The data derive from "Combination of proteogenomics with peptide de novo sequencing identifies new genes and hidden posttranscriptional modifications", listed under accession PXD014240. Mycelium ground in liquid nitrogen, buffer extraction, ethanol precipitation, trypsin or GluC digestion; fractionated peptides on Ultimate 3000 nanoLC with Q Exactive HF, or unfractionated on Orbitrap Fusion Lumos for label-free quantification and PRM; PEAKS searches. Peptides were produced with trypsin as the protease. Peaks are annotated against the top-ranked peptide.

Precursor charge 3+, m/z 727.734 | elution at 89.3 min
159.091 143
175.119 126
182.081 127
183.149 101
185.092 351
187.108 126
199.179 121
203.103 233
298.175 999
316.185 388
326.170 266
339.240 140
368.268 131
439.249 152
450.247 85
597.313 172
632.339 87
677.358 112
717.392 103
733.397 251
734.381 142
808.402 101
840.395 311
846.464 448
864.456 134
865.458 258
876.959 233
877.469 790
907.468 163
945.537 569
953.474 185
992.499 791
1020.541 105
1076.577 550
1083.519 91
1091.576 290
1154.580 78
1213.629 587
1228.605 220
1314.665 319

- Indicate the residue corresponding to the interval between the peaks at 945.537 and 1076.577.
  They sit 131.040 apart, and that matches methionine (M) (residue mass 131.040).

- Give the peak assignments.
  175.119 y1 +R | 632.339 y5 | 733.397 y6 +T | 846.464 y7 +L | 945.537 y8 +V | 1076.577 y9 +M | 1213.629 y10 +H | 1314.665 y11 +T | 876.959 y15++ | 203.103 b2 +TT | 316.185 b3 +L | 185.092 b2-H2O | 298.175 b3-H2O | 326.170 int(PLD) | 677.358 int(PLDLTH)

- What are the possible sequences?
  TTLIPLDLTHMVLTTEQVR (confidence 0.99)
Likely co-fragmented peptide: KFVADGVFYAELNEFFQR (3+, m/z 727.37): 450.247 y3 | 597.313 y4 | 717.392 b7 | 840.395 y6 | 864.456 b8